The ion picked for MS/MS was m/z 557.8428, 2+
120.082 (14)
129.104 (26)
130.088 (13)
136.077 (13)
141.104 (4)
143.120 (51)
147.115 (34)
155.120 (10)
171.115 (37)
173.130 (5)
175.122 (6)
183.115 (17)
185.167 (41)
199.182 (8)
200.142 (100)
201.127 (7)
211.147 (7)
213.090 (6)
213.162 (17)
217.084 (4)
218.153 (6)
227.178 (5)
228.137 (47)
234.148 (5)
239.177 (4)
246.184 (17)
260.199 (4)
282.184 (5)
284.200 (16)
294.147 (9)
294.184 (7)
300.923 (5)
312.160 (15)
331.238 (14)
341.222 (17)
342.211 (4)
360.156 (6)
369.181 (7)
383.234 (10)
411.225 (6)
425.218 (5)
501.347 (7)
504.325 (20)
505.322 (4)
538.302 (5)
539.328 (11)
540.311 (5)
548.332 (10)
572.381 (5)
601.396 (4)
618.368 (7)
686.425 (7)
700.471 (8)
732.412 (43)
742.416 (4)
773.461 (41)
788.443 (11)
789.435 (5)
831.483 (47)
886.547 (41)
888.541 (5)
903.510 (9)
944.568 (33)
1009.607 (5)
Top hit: AVIVNNPLFK
Confidence: firm
Modified residues: none
Molecular formula: C53H87N13O13
Share of listed intensity explained: 36%
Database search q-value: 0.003
Precursor neutral mass: 1113.671 Da
Residues the ladder does not order: A1-V2, P7-L8
Assigned peaks:
120.082 (14) imm. F
129.104 (26) y1-H2O
130.088 (13) y1-NH3
136.077 (13) ?
141.104 (4) ?
143.120 (51) a2
147.115 (34) y1
155.120 (10) ?
171.115 (37) b2
173.130 (5) ?
175.122 (6) ?
183.115 (17) ?
185.167 (41) ?
199.182 (8) ?
200.142 (100) ?
201.127 (7) ?
211.147 (7) ?
213.090 (6) ?
213.162 (17) ?
217.084 (4) ?
218.153 (6) ?
227.178 (5) ?
228.137 (47) ?
234.148 (5) ?
239.177 (4) ?
246.184 (17) ?
260.199 (4) ?
282.184 (5) ?
284.200 (16) b3
294.147 (9) ?
294.184 (7) y2
300.923 (5) ?
312.160 (15) ?
331.238 (14) ?
341.222 (17) ?
342.211 (4) ?
360.156 (6) ?
369.181 (7) ?
383.234 (10) ?
411.225 (6) ?
425.218 (5) internal VNNP
501.347 (7) ?
504.325 (20) y4
505.322 (4) ?
538.302 (5) ?
539.328 (11) ?
540.311 (5) ?
548.332 (10) ?
572.381 (5) ?
601.396 (4) ?
618.368 (7) y5
686.425 (7) ?
700.471 (8) ?
732.412 (43) y6
742.416 (4) ?
773.461 (41) ?
788.443 (11) ?
789.435 (5) ?
831.483 (47) y7
886.547 (41) ?
888.541 (5) ?
903.510 (9) ?
944.568 (33) y8
1009.607 (5) ?

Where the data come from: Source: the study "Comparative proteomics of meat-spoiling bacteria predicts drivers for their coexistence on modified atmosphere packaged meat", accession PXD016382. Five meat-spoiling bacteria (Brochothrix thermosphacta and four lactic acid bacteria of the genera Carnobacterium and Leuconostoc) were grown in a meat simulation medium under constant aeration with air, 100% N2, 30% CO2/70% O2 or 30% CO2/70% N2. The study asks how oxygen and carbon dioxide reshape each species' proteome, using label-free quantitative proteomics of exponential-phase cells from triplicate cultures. Recorded for this sample: material: bacterial cells; medium: meat simulation medium; time: exponential growth phase. The digest was prepared with trypsin. How were the spectra acquired? On Q Exactive HF-X, using HCD.